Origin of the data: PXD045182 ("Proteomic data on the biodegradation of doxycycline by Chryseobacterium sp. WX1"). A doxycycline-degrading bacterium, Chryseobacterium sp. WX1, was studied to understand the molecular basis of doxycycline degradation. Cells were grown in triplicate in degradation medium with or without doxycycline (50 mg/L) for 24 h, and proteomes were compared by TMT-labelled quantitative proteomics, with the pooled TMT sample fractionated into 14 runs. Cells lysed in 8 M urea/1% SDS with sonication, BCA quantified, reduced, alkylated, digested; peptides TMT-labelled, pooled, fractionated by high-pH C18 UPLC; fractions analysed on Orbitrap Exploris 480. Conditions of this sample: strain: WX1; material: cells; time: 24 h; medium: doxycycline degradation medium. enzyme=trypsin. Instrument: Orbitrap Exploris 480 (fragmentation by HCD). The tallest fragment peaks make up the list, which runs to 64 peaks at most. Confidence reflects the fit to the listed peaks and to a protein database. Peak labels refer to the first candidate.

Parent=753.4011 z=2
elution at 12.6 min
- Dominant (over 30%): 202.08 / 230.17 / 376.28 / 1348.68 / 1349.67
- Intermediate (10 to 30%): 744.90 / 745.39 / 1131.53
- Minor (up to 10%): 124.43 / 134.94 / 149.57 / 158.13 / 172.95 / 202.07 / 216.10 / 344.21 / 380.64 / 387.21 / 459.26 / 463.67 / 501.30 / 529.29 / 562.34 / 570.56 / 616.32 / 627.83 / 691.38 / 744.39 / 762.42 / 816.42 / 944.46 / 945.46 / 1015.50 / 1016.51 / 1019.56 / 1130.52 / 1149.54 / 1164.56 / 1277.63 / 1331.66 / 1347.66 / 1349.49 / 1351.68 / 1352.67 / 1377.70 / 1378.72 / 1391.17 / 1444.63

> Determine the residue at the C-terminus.
Lysine, symbol K.

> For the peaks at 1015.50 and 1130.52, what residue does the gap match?
Peak-to-peak difference 115.02; matches aspartate (D), residue mass 115.03.

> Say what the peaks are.
y1 +K[+229.1629] (376.28), y3 +AD (562.34), y4 +E (691.38), y5 +A (762.42), b2 +[+229.1629]-GG (344.21), b5 +GGA (529.29), b6 +S (616.32), b7 +Q (744.39), b9 +AE (944.46), b10 +A (1015.50), b11 +D (1130.52), y5-NH3 (745.39), a5 (501.30), internal-GAS (216.10), intact tag (230.17), b9 13C (945.46), b10 13C (1016.51)

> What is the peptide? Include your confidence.
  [+229.1629]-GGGGASQAEADK[+229.1629]: 99%

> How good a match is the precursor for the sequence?
The deviation from the calculated m/z of 753.4016 is -0.7 ppm.

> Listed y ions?
y1, y3, y4 and y5.

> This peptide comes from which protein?
Tetratricopeptide repeat protein (EU348_01945, A0A411DI06, Chryseobacterium indologenes), residues 397 to 408.

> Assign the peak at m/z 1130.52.
m/z 1130.52 is due to b11, that is, the first 11 residues (GGGGASQAEAD), charge 1+.